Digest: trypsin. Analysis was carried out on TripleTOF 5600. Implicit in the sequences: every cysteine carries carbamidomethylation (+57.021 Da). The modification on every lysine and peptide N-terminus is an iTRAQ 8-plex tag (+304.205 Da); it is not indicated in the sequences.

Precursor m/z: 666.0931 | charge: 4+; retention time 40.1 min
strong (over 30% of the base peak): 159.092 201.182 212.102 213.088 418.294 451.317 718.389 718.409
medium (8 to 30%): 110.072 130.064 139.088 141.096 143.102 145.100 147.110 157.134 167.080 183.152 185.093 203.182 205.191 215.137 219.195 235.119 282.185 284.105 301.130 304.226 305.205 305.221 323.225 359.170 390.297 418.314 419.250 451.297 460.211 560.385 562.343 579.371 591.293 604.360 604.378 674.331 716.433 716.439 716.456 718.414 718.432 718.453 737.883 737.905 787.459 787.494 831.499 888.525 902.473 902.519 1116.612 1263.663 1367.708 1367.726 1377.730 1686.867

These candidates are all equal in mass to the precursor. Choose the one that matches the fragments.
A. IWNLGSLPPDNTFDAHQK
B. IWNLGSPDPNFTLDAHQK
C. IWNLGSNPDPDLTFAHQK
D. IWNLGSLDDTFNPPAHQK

B, namely IWNLGSPDPNFTLDAHQK.

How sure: very high
What each peak is:
| m/z | ion |
|---|---|
| 451.317 | y1 |
| 579.371 | y2 |
| 716.433 | y3 |
| 787.459 | y4 |
| 1116.612 | y7 |
| 1377.730 | y9 |
| 737.905 | y10^2 |
| 1686.867 | y12 |
| 418.294 | b1 |
| 604.378 | b2 |
| 718.414 | b3 |
| 831.499 | b4 |
| 888.525 | b5 |
| 562.343 | y2-NH3 |
| 390.297 | a1 |
| 359.170 | PNF internal |
| 110.072 | Imm-H |
| 159.092 | Imm-W |